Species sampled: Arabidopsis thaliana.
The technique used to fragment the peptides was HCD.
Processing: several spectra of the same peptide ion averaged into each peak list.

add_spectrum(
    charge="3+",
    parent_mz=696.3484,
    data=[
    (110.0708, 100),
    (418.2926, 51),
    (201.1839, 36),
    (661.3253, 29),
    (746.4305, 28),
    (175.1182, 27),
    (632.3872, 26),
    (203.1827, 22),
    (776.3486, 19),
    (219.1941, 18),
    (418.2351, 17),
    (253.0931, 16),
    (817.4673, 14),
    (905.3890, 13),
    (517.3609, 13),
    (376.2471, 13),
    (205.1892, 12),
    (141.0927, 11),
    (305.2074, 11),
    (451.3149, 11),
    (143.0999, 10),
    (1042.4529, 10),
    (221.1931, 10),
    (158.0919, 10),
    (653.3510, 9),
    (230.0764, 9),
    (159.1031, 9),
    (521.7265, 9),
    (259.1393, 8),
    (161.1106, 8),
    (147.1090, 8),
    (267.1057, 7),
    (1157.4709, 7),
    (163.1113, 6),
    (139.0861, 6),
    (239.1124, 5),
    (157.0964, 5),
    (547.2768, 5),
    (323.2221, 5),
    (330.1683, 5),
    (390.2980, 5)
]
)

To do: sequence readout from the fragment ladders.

The precursor m/z of 696.3484 at charge 3+ translates to a neutral mass of 2086.023 Da.

y ions in order from the C-terminus, measured from water plus a proton (19.018):
y1 175.1182: +156.1004 = R
y? 418.2351: +243.1169 = maybe G + W, or R + S; order not shown
y? 547.2768: +129.0417 = E
y? 661.3253: +114.0485 = N
y? 776.3486: +115.0233 = D
y? 905.3890: +129.0404 = E
y? 1042.4529: +137.0639 = H
y? 1157.4709: +115.0180 = D
Gap between the last y ion and the whole peptide (MH+): 929.56 = unidentified residues

b ions, from the N-terminus, starting at a proton (1.007):
b1 418.2926: +417.2853 = L/I with the terminal +304.21
b2 517.3609: +99.0683 = V
b3 632.3872: +115.0263 = D
b4 746.4305: +114.0433 = N
b5 817.4673: +71.0368 = A

Between the cleavages of b 817.4673 and y 1157.4709, by the precursor mass: 113.10 = L/I

From these steps alone: (+304.21)-LVDNALDHEDNE[243.1169 Da]R. L stands for leucine or isoleucine, which have the same mass.

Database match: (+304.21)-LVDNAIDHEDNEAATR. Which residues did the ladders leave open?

243.1169 Da is AAT, whose residues add up to 243.122.
Its calculated mass is 2086.023 Da, and the precursor gives 2086.023.

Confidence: 99%
Peaks accounted for:
* 110.07 = imm H
* 158.09 = y1-NH3
* 175.12 = y1
* 230.08 = int(DN)
* 239.11 = int(HE-CO)
* 253.09 = int(DH)
* 259.14 = y2-NH3
* 267.11 = int(HE)
* 305.21 = intact tag
* 390.30 = a1
* 418.24 = y4
* 418.29 = b1
* 517.36 = b2
* 521.73 = y9(2+)
* 547.28 = y5
* 632.39 = b3
* 661.33 = y6
* 746.43 = b4
* 776.35 = y7
* 817.47 = b5
* 905.39 = y8
* 1042.45 = y9
* 1157.47 = y10